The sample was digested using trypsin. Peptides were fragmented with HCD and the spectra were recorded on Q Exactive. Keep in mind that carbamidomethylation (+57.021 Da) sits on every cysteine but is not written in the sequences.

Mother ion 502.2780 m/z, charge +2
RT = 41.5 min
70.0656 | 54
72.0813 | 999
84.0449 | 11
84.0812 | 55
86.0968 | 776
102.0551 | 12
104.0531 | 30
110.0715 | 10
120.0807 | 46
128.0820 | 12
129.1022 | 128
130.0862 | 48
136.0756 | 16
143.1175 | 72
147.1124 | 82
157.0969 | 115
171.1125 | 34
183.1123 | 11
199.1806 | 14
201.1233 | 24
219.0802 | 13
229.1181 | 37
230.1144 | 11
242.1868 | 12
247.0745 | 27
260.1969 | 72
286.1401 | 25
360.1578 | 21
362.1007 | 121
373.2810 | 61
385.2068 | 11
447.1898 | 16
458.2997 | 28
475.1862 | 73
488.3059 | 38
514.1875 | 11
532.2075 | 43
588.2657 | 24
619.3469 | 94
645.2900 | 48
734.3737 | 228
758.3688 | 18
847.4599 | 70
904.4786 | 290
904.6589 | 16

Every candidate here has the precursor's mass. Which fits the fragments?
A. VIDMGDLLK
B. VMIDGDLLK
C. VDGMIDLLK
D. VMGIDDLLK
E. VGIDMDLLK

The answer is E.

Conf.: very strong
Peak identities: 147.1124 -> y1 | 260.1969 -> y2 | 373.2810 -> y3 | 488.3059 -> y4 | 619.3469 -> y5 | 734.3737 -> y6 | 847.4599 -> y7 | 904.4786 -> y8 | 157.0969 -> b2 | 385.2068 -> b4 | 130.0862 -> y1-NH3 | 129.1022 -> a2 | 242.1868 -> a3 | 143.1175 -> GI-CO internal | 171.1125 -> GI internal | 201.1233 -> ID-CO internal | 219.0802 -> DM-CO internal | 229.1181 -> ID internal | 247.0745 -> DM internal | 286.1401 -> GID internal | 360.1578 -> IDM internal | 362.1007 -> DMD internal | 475.1862 -> IDMD internal | 72.0813 -> immonium V | 84.0812 -> immonium K-NH3 | 86.0968 -> immonium L/I | 104.0531 -> immonium M